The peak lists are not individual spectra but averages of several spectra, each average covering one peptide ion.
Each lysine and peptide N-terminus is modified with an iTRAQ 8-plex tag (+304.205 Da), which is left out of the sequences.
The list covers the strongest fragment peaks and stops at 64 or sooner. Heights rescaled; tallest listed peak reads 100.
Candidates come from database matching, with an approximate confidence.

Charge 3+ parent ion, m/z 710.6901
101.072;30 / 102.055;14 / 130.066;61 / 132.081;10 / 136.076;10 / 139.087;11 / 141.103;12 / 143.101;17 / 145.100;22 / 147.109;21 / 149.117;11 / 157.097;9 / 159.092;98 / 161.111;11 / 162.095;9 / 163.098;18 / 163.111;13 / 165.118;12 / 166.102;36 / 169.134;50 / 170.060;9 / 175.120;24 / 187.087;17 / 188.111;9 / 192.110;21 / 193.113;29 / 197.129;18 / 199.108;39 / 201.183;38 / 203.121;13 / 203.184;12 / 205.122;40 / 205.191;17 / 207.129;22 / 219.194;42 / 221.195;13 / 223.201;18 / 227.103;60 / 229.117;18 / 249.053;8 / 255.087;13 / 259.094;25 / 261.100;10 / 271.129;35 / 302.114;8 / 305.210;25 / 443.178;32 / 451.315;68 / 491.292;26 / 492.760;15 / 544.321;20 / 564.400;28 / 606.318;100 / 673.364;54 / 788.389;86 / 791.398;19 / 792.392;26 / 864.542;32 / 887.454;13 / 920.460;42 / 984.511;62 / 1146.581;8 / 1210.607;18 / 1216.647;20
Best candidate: WDWQPEPVN(deam)EALNAR, 99%
Chemical formula: C89[13C]7H140N25[15N]O29 | Theoretical neutral mass: 2129.0485 Da | Share of listed intensity explained: 38% | Bond coverage: 10 of 14 | Organism: Escherichia coli
Peaks accounted for: 101.072 [imm(Q)], 102.055 [imm(E)], 159.092 [imm(W)], 175.120 [y_1], 305.210 [whole tag], 491.292 [b_1], 492.760 [y_9++], 544.321 [y_5], 606.318 [b_2], 673.364 [y_6], 788.389 [y_7], 792.392 [b_3], 887.454 [y_8], 920.460 [b_4], 984.511 [y_9], 1210.607 [y_11]

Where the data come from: The sample is from Escherichia coli. Ions fragmented via HCD.